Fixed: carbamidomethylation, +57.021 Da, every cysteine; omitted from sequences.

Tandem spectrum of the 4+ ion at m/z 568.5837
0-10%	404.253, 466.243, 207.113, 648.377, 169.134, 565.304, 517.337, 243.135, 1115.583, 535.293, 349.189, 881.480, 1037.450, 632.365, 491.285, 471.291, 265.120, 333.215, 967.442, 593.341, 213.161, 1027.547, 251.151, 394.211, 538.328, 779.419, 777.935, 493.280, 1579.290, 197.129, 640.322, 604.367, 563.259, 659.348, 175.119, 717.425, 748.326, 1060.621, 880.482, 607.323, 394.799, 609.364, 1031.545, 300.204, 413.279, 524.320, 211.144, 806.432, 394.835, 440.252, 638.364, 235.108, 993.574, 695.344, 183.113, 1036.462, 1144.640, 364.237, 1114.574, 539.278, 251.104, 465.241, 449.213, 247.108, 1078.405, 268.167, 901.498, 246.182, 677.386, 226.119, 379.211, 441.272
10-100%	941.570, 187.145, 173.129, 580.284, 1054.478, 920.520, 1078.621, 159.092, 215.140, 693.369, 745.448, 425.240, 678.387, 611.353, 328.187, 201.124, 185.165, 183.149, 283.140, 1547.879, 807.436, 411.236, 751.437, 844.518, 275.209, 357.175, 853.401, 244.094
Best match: TVKPGQLNEILHPVIDIASVK
How sure: confident, 99%
Mods: none
Formula: C103H175N27O30
Mass error: +2.6 ppm
Explained intensity: 37%
Backbone bonds with an ion: 14 of 20
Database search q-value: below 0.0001
Neutral mass: 2270.306 Da
Residues whose order the peaks leave open: T1-V2, P4-Q6, E9-L11, V20-K21
Ions assigned: a2 = 173.129, b2-H2O = 183.113, b2 = 201.124, y2 = 246.182, internal-PGQ = 283.140, y3 = 333.215, internal-ILH = 364.237, y4 = 404.253, b8-NH3^2 = 411.236, internal-PVID = 425.240, y9^2 = 471.291, internal-EILH = 493.280, y5 = 517.337, b6-H2O = 593.341, internal-PVIDIA = 609.364, b6 = 611.353, y6 = 632.365, y18^3 = 648.377, y13^2 = 717.425, y7 = 745.448, y8 = 844.518, y9 = 941.570, y10-H2O = 1060.621, y10 = 1078.621, y14 = 1547.879
Likely co-fragmented peptide: IVDIPISNCINSGFR (3+), giving y1 = 175.119, b2 = 213.161, b3 = 328.187, y3 = 379.211, b4 = 441.272, y4 = 466.243, b5 = 538.328, y5 = 580.284, y6 = 693.369, y7 = 853.401, y8 = 967.442, y9 = 1054.478

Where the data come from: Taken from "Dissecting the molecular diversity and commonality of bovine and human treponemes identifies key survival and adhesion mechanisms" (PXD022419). Recorded for this sample: organism: Treponema phagedenis; material: cell pellet. Protein cleavage by trypsin. Instrument used: Q Exactive.